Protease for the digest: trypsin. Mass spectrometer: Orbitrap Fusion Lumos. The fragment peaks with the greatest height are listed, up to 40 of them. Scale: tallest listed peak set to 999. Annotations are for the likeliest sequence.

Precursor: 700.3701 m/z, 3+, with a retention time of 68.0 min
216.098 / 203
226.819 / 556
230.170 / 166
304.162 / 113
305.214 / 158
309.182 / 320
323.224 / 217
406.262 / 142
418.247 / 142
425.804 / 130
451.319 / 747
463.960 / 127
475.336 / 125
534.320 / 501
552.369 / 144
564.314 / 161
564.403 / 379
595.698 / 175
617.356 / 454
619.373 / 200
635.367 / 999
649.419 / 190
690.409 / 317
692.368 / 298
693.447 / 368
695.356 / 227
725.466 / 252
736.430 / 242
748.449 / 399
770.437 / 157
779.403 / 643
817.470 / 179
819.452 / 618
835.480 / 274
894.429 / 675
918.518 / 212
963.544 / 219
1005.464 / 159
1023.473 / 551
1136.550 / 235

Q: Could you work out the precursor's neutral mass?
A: 2098.088 Da, found by subtracting 1.00728 from the m/z and multiplying the difference by 3.

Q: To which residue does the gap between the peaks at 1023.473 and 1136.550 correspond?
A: That is a gap of 113.077, so it matches leucine or isoleucine (L/I) (residue mass 113.084).

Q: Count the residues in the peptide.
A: Residues: 16.

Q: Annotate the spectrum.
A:
216.098  internal SQ
304.162  y2
305.214  cleaved tag
406.262  b1
534.320  b2
564.314  y4
617.356  b3-H2O
635.367  b3
692.368  y6
748.449  b4
779.403  y7
817.470  b5-H2O
835.480  b5
894.429  y8
963.544  b6
1005.464  y9-H2O
1023.473  y9
1136.550  y10

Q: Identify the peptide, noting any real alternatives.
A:
- (+304.21)-TQTLSQLEN(+0.98)SGAFIER, probability 99%